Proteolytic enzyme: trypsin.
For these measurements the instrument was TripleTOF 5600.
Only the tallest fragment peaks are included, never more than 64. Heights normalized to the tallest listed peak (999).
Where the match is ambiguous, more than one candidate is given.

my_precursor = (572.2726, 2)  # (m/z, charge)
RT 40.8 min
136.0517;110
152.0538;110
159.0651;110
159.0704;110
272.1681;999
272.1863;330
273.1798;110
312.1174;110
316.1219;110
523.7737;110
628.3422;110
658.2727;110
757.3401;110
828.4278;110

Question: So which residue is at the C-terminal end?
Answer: Residue: arginine (R).

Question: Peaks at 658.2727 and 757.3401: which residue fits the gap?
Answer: Observed 99.0674, residue mass 99.0684, matched to valine (V).

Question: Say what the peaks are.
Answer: 272.1681 y2 +PR, 628.3422 y6, 828.4278 y8 +AE, 658.2727 b7, 757.3401 b8 +V

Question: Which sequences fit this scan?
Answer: GEEAEAAVDPR
Estimated confidence: 99%

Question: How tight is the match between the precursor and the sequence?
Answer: Theory gives m/z 572.2675; the error is then +9.0 ppm.

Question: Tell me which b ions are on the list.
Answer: b7 and b8.

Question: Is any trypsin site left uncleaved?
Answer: Missed sites: 0.